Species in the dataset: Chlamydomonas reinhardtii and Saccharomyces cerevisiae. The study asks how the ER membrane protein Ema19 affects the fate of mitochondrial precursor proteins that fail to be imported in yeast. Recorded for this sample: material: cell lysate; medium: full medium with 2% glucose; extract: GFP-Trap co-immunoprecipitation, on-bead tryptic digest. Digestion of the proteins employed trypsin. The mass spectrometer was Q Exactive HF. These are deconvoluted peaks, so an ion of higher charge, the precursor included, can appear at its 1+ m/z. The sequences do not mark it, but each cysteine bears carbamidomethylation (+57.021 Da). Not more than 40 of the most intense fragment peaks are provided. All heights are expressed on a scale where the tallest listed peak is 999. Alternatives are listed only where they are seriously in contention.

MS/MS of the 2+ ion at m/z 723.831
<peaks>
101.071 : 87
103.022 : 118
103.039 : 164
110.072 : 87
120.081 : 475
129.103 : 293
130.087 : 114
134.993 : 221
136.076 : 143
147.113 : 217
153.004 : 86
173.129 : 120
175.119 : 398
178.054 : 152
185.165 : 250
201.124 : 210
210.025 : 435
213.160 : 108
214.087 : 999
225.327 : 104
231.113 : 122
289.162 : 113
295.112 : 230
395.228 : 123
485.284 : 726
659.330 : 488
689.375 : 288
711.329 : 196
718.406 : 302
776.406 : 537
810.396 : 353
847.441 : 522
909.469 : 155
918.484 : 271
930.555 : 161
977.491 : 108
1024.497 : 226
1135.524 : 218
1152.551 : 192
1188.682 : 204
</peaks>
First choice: FM(ox)QDVVNSDTFK (prob. 99%)
Elemental formula: C63H95N15O22S | Monoisotopic mass: 1445.6497 Da | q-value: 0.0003 | Taxon: Saccharomyces cerevisiae | Observed mass: 1445.647 Da | Order not fixed by the main ion series: F1-M2, N7-D9, T10-F11
Marked peaks:
immonium Q: 101.071
immonium F: 120.081
y(1)-H2O: 129.103
y(1)-NH3: 130.087
y(1): 147.113
b(2)-CH4SO: 231.113
b(2): 295.112
y(3): 395.228
y(6): 711.329
y(7): 810.396
y(8): 909.469
y(9): 1024.497
y(10)-NH3: 1135.524
y(10): 1152.551